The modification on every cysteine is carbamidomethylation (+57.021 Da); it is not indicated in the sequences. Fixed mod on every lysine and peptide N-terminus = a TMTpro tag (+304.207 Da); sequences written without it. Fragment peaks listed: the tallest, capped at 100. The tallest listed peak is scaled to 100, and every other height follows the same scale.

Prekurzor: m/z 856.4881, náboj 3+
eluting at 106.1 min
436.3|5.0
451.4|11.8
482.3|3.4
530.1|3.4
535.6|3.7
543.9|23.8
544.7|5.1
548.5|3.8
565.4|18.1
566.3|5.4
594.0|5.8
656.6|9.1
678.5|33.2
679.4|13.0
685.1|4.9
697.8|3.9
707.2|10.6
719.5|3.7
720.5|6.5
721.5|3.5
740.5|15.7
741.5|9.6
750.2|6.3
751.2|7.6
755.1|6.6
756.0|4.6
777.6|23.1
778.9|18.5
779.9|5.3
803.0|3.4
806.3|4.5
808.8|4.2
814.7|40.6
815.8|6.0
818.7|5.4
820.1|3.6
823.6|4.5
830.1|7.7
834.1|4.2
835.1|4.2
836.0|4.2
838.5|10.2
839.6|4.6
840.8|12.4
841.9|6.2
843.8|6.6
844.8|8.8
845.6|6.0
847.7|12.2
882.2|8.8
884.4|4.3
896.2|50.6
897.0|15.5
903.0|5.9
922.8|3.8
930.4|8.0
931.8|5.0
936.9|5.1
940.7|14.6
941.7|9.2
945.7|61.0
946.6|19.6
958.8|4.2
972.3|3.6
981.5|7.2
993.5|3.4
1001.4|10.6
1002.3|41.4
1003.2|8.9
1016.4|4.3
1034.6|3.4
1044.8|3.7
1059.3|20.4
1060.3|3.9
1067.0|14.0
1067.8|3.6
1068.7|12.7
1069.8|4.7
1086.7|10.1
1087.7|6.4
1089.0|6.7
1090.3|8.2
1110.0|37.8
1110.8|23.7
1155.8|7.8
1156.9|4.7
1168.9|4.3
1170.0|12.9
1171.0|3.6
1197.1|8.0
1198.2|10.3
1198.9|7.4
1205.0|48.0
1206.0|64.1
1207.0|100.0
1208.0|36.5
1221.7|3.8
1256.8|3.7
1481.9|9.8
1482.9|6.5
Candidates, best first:
1. MMSKPQTSGAYVLNK, probability 99%
PTMs: only the fixed ones
Bonds covered: 12 of 14
Order not fixed by the main ion series: S3-K4, P5-Q6
Fragment assignments:
  436.3 b_1+
  451.4 y_1+
  543.9 b_4++
  565.4 y_2+
  566.3 y_2+ M+1
  656.6 b_6++
  678.5 y_3+
  679.4 y_3+ M+1
  707.2 b_7++
  777.6 y_4+
  778.9 b_9++
  814.7 b_10++
  896.2 b_11++
  940.7 y_5+
  941.7 y_5+ M+1
  945.7 b_12++
  1001.4 y_13++
  1002.3 b_13++
  1059.3 b_14++
  1067.0 y_14++
  1068.7 y_7+
  1069.8 y_7+ M+1
  1086.7 b_4+
  1087.7 b_4+ M+1
  1256.8 y_9+
  1481.9 y_11+

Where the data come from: The material is from Homo sapiens. Proteolysis was carried out with trypsin. Spectra were acquired by CID fragmentation; the instrument was Orbitrap Fusion. Low-resolution MS/MS; allow 0.5 m/z on fragment masses.